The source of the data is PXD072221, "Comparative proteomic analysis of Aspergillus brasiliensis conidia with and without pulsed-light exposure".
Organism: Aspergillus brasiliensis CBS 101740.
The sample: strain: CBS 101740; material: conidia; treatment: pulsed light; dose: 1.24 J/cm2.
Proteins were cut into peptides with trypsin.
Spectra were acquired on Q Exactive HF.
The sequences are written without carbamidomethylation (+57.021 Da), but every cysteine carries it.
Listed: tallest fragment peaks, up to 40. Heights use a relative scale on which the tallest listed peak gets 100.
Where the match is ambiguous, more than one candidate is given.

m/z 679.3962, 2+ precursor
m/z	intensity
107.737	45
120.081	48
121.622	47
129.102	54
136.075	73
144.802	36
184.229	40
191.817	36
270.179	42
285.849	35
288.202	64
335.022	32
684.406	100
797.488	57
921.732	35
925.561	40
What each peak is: y2 +IR (288.202), y6 (684.406), y7 +L (797.488), y8 +Q (925.561), b3 +GVL (270.179), a2 (129.102), imm(Y) (136.075)
Plausible peptides: {"GVLYQLPLADIR": "90%"}
Intensity explained: 55% | Cleavages seen: 5 of 11 | Protein: Dipeptidyl-peptidase V (ASPBRDRAFT_30023, A0A1L9UIV7) | Species: Aspergillus brasiliensis | Order taken from the database: G1-L3, P7-D10, I11-R12